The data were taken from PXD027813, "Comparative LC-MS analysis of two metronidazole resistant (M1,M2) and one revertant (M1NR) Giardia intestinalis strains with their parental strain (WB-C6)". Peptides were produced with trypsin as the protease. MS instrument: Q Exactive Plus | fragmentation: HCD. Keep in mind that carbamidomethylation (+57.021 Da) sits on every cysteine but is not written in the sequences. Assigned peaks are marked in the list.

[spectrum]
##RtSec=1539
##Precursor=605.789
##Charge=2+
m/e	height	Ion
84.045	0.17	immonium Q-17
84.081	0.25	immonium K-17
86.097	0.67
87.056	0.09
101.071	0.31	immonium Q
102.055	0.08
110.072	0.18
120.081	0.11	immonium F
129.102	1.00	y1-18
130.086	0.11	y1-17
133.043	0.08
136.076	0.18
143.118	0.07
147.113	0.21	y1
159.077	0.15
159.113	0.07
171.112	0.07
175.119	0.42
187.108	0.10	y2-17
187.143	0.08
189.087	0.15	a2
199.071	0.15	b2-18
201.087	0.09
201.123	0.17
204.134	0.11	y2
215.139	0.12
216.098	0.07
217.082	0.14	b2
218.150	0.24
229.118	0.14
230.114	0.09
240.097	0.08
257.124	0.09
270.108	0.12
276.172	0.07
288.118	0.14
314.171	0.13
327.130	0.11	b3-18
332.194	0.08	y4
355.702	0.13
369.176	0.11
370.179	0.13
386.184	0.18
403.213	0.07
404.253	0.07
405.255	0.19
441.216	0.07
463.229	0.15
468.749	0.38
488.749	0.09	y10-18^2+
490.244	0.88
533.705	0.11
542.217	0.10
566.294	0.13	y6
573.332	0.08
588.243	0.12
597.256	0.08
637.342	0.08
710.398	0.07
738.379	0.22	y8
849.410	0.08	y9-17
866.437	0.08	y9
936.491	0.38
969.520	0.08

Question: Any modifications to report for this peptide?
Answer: None.

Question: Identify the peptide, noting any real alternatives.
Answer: DTQQTASFGAGK (99%)